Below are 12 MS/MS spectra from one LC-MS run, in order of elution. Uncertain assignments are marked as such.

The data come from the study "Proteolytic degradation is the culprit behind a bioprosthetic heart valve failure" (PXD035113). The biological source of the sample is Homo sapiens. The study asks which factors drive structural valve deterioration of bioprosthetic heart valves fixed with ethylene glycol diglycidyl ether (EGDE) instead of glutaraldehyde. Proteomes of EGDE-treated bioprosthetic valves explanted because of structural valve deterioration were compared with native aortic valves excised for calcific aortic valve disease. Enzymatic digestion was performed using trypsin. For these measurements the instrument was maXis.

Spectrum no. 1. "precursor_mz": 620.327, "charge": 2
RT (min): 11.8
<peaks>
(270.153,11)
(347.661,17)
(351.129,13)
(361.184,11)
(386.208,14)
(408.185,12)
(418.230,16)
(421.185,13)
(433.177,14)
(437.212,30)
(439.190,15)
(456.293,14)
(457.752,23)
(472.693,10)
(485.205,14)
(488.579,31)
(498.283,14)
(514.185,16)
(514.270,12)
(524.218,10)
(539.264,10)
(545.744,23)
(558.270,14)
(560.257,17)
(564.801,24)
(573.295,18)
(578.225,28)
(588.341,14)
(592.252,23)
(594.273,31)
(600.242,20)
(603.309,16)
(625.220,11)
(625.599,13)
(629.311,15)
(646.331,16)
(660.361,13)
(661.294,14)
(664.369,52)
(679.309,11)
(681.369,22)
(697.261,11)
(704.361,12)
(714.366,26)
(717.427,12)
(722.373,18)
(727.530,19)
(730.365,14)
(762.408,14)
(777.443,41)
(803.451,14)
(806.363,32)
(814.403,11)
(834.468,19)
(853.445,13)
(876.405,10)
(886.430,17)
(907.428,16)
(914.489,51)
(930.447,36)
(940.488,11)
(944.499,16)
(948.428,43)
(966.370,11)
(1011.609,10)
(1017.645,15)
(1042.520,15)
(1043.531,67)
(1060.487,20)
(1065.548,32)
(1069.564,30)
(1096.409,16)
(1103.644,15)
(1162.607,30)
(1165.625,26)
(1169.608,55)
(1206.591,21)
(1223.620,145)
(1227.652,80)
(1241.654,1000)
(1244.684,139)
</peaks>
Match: unassigned

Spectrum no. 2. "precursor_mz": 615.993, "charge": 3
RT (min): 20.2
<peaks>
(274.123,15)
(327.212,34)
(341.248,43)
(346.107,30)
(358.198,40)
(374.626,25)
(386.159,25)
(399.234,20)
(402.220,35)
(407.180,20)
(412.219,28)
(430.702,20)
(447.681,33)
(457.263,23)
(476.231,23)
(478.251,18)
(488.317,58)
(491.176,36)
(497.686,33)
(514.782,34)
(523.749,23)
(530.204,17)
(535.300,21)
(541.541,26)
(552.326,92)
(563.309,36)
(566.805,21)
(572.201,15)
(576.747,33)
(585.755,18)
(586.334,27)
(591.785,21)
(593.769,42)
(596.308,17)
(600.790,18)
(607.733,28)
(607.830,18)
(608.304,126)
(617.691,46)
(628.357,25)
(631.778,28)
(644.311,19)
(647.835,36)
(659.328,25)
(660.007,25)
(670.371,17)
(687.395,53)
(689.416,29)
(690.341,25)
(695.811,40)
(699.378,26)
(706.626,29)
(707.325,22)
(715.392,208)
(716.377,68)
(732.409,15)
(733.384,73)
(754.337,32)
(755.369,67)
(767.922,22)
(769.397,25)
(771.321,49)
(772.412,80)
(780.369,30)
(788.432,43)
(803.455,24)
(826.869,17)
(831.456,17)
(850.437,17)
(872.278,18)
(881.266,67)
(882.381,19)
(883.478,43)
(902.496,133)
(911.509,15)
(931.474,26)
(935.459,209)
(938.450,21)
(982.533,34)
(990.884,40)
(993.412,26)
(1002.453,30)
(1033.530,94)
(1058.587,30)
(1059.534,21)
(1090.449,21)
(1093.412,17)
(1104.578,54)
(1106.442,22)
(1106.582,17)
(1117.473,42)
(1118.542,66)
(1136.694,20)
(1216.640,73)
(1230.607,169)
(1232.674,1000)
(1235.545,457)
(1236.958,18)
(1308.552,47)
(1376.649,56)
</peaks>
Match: not identified

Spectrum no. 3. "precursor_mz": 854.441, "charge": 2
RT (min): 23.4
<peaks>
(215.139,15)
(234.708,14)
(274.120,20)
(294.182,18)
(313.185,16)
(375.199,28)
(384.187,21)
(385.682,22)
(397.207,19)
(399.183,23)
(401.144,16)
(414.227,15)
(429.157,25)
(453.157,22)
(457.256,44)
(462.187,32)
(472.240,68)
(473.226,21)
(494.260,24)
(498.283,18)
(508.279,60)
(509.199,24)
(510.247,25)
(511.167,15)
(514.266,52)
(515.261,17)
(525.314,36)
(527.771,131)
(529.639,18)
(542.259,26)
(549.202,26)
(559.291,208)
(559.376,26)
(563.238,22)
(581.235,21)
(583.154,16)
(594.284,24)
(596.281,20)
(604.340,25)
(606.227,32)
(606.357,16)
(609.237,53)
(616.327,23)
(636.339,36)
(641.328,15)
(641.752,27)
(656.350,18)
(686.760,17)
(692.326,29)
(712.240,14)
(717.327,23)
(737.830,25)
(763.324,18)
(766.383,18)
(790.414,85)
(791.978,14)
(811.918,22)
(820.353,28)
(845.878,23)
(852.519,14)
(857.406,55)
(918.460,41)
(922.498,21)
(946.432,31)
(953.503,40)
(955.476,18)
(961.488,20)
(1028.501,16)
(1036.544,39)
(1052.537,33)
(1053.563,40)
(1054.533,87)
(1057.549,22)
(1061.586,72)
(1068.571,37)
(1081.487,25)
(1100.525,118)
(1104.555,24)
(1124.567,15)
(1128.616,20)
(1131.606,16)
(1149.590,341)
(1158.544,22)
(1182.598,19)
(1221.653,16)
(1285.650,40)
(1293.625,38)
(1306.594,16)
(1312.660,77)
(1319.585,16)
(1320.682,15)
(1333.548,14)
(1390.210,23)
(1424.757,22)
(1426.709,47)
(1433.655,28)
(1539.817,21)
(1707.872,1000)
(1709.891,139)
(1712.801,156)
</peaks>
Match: PALNYPVYGETTQVR (prob. 65%) or anything else (prob. 35%)
Peaks accounted for: 604.340: y5, 790.414: y7, 1052.537: y9, 1149.590: y10, 1312.660: y11, 1426.709: y12, 1539.817: y13, 559.291: b5, 656.350: b6, 918.460: b8, 1104.555: b10, 1131.606: y10-H2O, 542.259: b5-NH3, 1707.872: p

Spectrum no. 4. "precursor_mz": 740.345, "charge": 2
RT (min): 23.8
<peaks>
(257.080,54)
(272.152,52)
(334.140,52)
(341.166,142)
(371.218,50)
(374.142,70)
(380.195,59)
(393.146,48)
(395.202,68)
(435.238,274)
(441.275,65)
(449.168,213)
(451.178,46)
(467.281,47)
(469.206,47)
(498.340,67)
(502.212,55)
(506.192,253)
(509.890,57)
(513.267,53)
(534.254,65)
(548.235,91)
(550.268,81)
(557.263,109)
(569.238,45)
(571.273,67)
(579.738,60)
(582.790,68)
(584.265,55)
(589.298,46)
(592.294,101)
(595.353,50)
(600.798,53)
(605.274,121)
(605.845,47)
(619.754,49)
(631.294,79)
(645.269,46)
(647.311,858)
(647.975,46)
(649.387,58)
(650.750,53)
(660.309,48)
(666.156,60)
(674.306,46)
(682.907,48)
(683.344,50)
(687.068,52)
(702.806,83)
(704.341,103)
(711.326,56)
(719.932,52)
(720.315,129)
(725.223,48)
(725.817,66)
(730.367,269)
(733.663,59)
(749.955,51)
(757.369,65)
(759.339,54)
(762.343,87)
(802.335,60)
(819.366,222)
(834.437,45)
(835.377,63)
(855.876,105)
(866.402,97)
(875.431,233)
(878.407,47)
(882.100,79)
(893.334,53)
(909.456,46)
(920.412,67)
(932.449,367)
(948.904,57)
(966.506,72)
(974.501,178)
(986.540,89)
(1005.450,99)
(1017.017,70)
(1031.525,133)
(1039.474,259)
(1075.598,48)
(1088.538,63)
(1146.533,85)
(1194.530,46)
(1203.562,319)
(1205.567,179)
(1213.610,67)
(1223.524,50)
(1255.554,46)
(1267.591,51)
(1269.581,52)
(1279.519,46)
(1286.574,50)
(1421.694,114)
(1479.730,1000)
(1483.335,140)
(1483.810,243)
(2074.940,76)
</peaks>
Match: [Carbamidomethyl]-FEDGVLDPDYPR (prob. 70%) or anything else (prob. 30%)
Peaks accounted for: 435.238: y3, 550.268: y4, 647.311: y5, 762.343: y6, 875.431: y7, 974.501: y8, 1031.525: y9, 1146.533: y10, 334.140: b2, 449.168: b3, 506.192: b4

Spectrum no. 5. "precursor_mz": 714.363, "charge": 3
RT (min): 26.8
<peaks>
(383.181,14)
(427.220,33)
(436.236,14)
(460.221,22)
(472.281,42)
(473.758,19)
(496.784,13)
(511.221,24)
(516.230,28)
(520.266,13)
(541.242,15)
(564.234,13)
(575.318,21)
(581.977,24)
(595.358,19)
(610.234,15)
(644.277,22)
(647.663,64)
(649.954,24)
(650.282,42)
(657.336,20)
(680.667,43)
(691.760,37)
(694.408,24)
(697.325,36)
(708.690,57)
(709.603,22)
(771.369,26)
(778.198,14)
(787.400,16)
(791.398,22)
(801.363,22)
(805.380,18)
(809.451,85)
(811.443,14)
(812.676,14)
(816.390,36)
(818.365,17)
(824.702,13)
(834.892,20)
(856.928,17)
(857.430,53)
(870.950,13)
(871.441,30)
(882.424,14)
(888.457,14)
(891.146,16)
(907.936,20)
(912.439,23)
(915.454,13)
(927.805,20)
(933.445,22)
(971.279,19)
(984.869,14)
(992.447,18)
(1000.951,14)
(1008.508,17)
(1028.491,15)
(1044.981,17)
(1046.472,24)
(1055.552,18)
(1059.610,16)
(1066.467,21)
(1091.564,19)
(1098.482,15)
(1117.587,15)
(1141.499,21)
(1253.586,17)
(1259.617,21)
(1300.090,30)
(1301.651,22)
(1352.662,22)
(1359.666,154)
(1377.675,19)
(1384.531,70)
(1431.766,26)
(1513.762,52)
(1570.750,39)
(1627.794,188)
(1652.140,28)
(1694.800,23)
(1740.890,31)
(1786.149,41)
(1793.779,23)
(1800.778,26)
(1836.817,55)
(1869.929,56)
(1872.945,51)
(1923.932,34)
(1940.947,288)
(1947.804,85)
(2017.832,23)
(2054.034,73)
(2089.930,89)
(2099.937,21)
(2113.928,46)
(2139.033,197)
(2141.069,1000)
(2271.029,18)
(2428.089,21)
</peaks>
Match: SLAELGGH[Carbamidomethyl]LDQQVEEFRR (prob. 20%) or SLAELGGHLD[Carbamidomethyl]QQVEEFRR (prob. 15%) or anything else (prob. 65%)
The doubt is over which residue is modified.
Peaks accounted for, taking the likeliest candidate: 1091.564: y8, 1513.762: y11, 1570.750: y12, 1627.794: y13, 1740.890: y14, 870.950: y14++, 1869.929: y15, 1940.947: y16, 647.663: y16+++, 2054.034: y17, 1301.651: y10-H2O, 805.380: y13-H2O++, 1923.932: y16-NH3, 708.690: p-NH3+++, 2141.069: p

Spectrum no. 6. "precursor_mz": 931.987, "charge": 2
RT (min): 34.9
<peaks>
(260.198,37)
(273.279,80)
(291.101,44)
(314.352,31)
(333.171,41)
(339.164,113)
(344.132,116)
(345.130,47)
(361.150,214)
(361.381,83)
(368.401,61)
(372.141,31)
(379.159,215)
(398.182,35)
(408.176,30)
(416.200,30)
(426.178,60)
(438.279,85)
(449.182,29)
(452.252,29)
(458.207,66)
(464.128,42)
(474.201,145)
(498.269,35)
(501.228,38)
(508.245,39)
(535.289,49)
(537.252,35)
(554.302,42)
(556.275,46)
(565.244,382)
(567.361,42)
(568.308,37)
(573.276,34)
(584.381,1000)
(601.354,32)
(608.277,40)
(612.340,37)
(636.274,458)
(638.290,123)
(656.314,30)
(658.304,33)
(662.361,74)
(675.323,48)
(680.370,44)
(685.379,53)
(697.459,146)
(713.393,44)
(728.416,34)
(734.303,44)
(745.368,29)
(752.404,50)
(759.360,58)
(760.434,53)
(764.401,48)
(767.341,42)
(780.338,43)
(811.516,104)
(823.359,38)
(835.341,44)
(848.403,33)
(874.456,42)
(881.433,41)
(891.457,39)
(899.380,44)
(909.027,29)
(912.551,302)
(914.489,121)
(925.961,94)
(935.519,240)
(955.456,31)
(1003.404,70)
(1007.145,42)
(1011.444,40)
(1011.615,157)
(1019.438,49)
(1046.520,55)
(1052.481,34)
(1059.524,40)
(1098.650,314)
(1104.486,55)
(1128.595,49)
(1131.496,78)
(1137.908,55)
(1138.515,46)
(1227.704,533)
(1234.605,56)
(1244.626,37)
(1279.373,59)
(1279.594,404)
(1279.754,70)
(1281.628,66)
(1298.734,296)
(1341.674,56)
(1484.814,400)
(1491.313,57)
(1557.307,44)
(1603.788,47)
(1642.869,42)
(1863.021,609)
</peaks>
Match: [Carbamidomethyl]-YSAWAESVTNLPQVIK (prob. 90%)
Matched intensity: 53%
Peaks accounted for: 260.198: y2, 584.381: y5, 697.459: y6, 811.516: y7, 912.551: y8, 1011.615: y9, 1098.650: y10, 1227.704: y11, 1298.734: y12, 1484.814: y13, 1642.869: y15, 379.159: b3, 565.244: b4, 636.274: b5, 1052.481: b9, 1279.594: b11, 1603.788: b14, 567.361: y5-NH3, 361.150: b3-H2O, 458.207: AWAE internal, 474.201: WAES internal

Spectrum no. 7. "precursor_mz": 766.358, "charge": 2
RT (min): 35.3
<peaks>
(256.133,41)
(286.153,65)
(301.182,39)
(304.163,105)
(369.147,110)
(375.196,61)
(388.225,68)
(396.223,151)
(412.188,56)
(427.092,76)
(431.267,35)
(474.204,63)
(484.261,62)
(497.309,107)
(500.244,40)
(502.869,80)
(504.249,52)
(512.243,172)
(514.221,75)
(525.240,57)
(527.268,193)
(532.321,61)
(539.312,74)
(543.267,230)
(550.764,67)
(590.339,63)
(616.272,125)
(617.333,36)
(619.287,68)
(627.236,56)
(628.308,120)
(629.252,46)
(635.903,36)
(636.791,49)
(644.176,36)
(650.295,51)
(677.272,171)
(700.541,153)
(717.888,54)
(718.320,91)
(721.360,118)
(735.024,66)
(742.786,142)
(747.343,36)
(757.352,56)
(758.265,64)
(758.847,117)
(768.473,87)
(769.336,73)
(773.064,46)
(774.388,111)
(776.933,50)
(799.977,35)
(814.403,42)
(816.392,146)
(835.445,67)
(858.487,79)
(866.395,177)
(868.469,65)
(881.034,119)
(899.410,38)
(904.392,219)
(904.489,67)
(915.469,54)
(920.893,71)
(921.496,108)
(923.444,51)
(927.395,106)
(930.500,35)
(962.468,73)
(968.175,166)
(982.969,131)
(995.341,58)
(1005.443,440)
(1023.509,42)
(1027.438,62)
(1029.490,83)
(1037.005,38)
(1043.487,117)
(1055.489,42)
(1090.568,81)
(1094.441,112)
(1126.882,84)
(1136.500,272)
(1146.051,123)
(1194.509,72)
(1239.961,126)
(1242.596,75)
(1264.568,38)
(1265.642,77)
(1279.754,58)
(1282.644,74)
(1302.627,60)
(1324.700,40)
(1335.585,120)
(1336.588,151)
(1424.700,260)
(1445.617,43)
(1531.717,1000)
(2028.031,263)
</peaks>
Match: PVAQMTEDAVDAER (prob. 99%)
Matched intensity: 20%
Peaks accounted for: 304.163: y2, 375.196: y3, 904.392: y8, 1005.443: y9, 1136.500: y10, 1264.568: y11, 1335.585: y12, 396.223: b4, 527.268: b5, 628.308: b6, 757.352: b7, 286.153: y2-H2O, 1336.588: y12 isotope

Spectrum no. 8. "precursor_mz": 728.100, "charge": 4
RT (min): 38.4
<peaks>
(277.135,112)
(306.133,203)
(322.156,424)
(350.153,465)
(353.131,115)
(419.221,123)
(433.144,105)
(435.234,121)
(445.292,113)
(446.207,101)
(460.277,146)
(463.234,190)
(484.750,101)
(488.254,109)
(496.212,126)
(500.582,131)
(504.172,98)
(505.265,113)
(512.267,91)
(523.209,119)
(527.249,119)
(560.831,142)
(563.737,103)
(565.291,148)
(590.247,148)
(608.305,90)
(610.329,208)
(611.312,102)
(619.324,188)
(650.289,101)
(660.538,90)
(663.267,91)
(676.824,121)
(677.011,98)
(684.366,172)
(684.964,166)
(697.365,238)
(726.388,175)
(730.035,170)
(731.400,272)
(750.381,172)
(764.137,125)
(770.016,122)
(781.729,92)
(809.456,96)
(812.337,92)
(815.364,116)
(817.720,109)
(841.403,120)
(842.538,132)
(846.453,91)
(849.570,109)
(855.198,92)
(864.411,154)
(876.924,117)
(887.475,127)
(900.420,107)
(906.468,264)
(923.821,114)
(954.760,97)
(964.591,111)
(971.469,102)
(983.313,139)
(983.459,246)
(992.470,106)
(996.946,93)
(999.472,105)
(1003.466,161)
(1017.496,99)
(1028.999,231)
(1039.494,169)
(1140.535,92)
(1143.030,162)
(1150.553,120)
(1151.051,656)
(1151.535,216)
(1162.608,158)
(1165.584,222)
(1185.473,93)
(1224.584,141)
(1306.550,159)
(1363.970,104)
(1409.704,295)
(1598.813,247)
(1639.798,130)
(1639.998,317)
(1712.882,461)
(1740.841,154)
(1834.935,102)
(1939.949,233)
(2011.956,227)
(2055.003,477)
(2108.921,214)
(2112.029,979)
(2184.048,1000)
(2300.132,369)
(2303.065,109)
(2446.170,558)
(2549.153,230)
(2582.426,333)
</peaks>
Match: WYLFGMGNEVDVH[Carbamidomethyl]AAFFHGQALTNK (prob. 25%) or WYLFGMGNEVD[Carbamidomethyl]VHAAFFHGQALTNK (prob. 10%) or anything else (prob. 65%)
The doubt is over which residue is modified.
Peaks accounted for, taking the likeliest candidate: 731.400: y7, 1162.608: y10, 1712.882: y15, 906.468: y16++, 2055.003: y18, 2112.029: y19, 2300.132: y21, 1150.553: y21++, 350.153: b2, 463.234: b3, 608.305: y11-H2O++, 322.156: a2, 435.234: a3

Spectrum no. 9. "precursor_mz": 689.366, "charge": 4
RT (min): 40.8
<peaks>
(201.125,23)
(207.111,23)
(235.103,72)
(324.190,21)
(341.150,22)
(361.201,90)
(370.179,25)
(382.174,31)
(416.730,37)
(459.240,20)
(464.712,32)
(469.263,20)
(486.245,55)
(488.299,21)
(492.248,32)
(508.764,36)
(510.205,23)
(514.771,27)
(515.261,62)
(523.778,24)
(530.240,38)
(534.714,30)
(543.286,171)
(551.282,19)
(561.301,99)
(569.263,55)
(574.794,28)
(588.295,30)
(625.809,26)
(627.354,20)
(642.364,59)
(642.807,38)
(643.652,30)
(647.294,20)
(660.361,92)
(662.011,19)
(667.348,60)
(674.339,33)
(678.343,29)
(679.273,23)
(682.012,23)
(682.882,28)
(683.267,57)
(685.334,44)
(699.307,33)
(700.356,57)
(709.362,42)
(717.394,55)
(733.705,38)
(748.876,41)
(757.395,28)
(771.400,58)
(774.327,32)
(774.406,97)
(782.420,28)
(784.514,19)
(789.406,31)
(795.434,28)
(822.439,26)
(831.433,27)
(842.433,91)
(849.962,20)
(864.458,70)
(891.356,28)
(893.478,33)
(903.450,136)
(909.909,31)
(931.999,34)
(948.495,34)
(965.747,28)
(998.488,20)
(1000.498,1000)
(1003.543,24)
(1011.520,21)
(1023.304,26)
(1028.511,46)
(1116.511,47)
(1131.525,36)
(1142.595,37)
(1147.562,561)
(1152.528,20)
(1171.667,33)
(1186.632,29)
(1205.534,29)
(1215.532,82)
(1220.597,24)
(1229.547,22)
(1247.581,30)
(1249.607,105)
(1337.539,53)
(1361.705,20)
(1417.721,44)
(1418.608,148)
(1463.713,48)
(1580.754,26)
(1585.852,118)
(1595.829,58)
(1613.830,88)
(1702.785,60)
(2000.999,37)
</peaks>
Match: ERGPEEEHLGILGPVIWAEVGDT[Dehydrated]IR (prob. 15%) or ERGPEEEHLGILGPVIWAE[Dehydrated]VGDTIR (prob. 10%) or ERGPEEEHLGILGPVIWAEVGD[Dehydrated]TIR (prob. 10%) or anything else (prob. 65%)
The doubt is over which residue is modified.
Peaks accounted for, taking the likeliest candidate: 543.286: y5, 642.364: y6, 771.400: y7, 842.433: y8, 1028.511: y9, 514.771: y9++, 569.263: b5, 1247.581: b11, 1417.721: b13, 709.362: b13++, 1613.830: b15, 662.011: b18+++, 660.361: y12-H2O++, 341.150: b6-NH3++, 530.240: b9-H2O++, 1116.511: b10-H2O, 700.356: b13-H2O++, 748.876: b14-H2O++, 1595.829: b15-H2O, 948.495: b17-NH3++

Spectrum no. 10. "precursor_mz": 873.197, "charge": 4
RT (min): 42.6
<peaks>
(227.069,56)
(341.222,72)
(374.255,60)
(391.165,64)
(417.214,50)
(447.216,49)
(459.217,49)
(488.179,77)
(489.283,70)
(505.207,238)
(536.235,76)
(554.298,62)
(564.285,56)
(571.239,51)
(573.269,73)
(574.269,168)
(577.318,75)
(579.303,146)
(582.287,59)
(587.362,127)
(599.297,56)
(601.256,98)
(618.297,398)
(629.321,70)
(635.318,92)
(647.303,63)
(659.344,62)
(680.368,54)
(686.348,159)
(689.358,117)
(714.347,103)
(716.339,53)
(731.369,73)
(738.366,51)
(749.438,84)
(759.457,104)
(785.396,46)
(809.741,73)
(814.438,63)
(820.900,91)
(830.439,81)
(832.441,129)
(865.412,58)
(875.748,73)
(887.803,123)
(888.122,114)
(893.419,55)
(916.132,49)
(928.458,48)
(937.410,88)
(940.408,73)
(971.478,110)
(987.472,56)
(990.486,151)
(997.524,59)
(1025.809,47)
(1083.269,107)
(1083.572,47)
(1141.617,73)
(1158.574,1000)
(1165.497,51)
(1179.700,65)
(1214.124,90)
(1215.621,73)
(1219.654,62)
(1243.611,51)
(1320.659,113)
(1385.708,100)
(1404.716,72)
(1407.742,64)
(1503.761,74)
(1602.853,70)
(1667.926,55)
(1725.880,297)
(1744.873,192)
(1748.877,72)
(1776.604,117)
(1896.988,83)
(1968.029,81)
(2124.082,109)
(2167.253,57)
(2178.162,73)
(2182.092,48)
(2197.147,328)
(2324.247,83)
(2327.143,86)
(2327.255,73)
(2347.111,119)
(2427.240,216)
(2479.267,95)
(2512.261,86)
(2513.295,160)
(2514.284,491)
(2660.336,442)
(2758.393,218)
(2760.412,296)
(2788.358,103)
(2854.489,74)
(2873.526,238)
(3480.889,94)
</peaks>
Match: DQFNLIVFSTEATQWRPSLVPASAEN[Deamidated]VNKAR (prob. 45%) or DQFNLIVFSTEATQWRPSLVPASAENVN[Deamidated]KAR (prob. 40%) or anything else (prob. 15%)
The doubt is over which residue is modified.
Peaks accounted for, taking the likeliest candidate: 374.255: y3, 587.362: y5, 579.303: y11++, 2513.295: y23, 2660.336: y24, 391.165: b3, 505.207: b4, 618.297: b5, 731.369: b6, 830.439: b7, 1215.621: b21++, 2788.358: b25, 971.478: y9-H2O, 2178.162: y20-H2O, 2854.489: y26-H2O, 227.069: b2-NH3, 488.179: b4-NH3, 601.256: b5-NH3, 714.347: b6-NH3, 1158.574: b20-NH3++, 1385.708: b25-H2O++, 2760.412: a25, 341.222: NLI internal, 571.239: PASAEN[Deamidated] internal

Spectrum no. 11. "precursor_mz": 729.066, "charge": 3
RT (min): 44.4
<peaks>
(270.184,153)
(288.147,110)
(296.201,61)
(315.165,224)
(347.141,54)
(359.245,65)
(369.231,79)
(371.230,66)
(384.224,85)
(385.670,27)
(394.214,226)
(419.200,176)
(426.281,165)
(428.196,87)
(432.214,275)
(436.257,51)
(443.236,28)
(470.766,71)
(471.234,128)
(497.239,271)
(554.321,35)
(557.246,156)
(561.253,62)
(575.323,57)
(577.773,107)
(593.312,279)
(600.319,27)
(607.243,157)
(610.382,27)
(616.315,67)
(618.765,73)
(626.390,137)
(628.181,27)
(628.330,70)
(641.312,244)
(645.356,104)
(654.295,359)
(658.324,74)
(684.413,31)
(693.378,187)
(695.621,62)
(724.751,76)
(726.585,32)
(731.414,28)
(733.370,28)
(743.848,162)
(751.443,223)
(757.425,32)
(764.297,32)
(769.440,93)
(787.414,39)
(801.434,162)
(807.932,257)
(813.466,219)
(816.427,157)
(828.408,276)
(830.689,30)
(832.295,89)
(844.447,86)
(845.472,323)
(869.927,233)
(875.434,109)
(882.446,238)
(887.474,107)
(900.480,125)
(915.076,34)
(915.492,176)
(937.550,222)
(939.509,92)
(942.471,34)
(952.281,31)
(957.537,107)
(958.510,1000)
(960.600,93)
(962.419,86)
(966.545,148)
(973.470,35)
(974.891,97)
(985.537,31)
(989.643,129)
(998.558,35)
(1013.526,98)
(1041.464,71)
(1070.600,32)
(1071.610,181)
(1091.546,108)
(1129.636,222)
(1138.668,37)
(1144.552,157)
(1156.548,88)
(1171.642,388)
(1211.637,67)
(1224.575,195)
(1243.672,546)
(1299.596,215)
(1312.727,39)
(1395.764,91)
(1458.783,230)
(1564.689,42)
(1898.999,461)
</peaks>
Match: VGLSGMAIADVTLLSGFH[Carbamidomethyl]ALR (prob. 35%) or anything else (prob. 65%)
Peaks accounted for: 359.245: y3, 757.425: y6, 844.447: y7, 957.537: y8, 1070.600: y9, 1171.642: y10, 693.378: y12++, 958.510: y18++, 270.184: b3, 616.315: b7, 939.509: y8-H2O, 1898.999: y18-NH3

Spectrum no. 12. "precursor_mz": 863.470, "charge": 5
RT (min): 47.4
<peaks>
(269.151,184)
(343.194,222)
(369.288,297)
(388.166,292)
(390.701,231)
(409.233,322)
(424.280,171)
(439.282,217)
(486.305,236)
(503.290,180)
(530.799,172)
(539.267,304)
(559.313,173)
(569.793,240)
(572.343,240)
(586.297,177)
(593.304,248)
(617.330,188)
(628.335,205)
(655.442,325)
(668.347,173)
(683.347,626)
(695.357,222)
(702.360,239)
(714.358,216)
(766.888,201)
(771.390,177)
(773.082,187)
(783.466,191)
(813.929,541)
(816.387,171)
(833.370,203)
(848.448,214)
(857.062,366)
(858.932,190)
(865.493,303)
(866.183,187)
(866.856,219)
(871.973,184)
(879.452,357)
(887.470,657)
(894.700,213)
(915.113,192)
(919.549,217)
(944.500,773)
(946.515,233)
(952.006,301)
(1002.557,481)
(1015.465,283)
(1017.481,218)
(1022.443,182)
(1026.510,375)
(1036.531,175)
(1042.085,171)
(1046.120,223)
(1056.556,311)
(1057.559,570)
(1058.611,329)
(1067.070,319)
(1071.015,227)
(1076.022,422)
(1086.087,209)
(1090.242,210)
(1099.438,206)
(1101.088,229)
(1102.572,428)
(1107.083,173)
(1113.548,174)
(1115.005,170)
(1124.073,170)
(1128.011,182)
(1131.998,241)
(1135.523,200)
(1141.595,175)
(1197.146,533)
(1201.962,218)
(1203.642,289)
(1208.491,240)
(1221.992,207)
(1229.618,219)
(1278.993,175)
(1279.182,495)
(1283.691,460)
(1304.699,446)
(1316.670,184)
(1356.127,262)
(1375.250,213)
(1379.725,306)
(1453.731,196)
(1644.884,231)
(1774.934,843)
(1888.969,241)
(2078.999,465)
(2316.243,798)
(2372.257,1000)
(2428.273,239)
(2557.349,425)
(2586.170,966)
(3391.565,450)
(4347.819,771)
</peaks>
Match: LFLKDNGLVGIEEQSLWGLAELLELDLTSNQ[Deamidated]LTHLPHR (prob. 45%) or LFLKDNGLVGIEEQSLWGLAELLELDLTSN[Deamidated]QLTHLPHR (prob. 15%) or anything else (prob. 40%)
The doubt is over which residue is modified.
Peaks accounted for, taking the likeliest candidate: 409.233: y3, 1002.557: y8, 1203.642: y10, 1304.699: y11, 766.888: y13++, 1774.934: y15, 944.500: y16++, 1101.088: y19++, 2557.349: y22, 1279.182: y22++, 593.304: y10-H2O++, 879.452: y15-NH3++, 1056.556: y18-H2O++, 813.929: b15-NH3++